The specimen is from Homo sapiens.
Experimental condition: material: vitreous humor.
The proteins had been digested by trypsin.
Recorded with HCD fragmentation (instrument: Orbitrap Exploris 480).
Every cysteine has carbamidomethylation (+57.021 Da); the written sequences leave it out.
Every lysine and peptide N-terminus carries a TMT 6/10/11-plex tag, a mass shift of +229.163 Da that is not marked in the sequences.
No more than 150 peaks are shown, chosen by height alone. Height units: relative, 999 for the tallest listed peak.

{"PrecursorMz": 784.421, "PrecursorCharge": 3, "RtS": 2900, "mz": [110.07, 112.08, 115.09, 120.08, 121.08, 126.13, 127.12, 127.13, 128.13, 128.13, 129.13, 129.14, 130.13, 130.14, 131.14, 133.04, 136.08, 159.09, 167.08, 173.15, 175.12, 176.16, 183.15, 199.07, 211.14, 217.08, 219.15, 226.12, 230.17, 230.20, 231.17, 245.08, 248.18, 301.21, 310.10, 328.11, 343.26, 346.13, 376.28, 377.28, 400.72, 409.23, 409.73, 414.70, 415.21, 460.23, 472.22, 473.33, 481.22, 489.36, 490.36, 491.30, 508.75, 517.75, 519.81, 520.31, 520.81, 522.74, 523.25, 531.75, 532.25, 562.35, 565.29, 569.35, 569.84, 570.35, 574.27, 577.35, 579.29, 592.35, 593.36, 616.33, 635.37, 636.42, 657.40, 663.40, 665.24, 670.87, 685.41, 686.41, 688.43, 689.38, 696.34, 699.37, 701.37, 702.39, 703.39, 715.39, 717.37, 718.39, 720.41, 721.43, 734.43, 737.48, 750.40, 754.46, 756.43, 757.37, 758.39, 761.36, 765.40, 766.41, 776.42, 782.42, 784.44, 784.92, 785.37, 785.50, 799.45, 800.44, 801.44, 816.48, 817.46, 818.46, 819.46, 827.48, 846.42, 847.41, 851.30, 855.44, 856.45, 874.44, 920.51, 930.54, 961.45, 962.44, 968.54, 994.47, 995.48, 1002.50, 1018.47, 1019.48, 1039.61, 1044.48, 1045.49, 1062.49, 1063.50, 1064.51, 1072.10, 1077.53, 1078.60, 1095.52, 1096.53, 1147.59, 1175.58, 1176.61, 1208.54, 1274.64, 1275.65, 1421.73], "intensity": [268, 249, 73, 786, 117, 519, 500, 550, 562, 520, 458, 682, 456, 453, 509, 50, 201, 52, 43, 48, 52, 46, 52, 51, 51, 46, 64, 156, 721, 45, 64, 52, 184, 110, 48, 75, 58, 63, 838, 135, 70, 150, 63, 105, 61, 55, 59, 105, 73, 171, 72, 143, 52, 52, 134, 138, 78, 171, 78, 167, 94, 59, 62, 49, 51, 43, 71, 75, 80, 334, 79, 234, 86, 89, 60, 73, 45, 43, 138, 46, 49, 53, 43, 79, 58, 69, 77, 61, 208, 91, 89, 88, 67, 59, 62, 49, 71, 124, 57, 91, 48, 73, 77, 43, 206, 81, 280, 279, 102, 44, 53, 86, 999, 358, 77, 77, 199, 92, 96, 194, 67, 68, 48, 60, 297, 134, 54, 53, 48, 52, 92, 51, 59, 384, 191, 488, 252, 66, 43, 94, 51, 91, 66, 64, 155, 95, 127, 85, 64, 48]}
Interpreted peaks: 120.08 -> F immonium, 121.08 -> F immonium isotope, 126.13 -> tag reporter, 127.12 -> tag reporter, 127.13 -> tag reporter, 128.13 -> tag reporter, 128.13 -> tag reporter, 129.13 -> tag reporter, 129.14 -> tag reporter, 130.13 -> tag reporter, 130.14 -> tag reporter, 131.14 -> tag reporter, 183.15 -> LP-CO internal, 199.07 -> DT-H2O internal, 211.14 -> LP internal, 217.08 -> DT internal, 226.12 -> PQ internal, 230.17 -> intact tag, 231.17 -> intact tag isotope, 245.08 -> ED internal, 301.21 -> b1, 328.11 -> TED-H2O internal, 346.13 -> TED internal, 376.28 -> y1, 377.28 -> y1 isotope, 400.72 -> y5-NH3^2+, 409.23 -> y5^2+, 409.73 -> y5^2+ isotope, 491.30 -> y2, 592.35 -> y3, 593.36 -> y3 isotope, 616.33 -> b4, 689.38 -> a5, 699.37 -> b5-H2O, 702.39 -> y4-H2O, 703.39 -> y4-NH3, 717.37 -> b5, 720.41 -> y4, 799.45 -> y5-H2O, 800.44 -> y5-NH3, 817.46 -> y5, 818.46 -> y5 isotope, 846.42 -> b6, 847.41 -> b6 isotope, 930.54 -> y6, 961.45 -> b7, 962.44 -> b7 isotope, 1044.48 -> b8-H2O, 1045.49 -> b8-H2O isotope, 1062.49 -> b8, 1063.50 -> b8 isotope, 1147.59 -> a9, 1175.58 -> b9, 1274.64 -> b10, 1275.65 -> b10 isotope
Proposed peptides:
1. AQ[Ammonia-loss]GFTEDTIVFLPQTDK (medium, 70%)
2. none of these (very low, 30%)
Precursor neutral mass: 2350.241 Da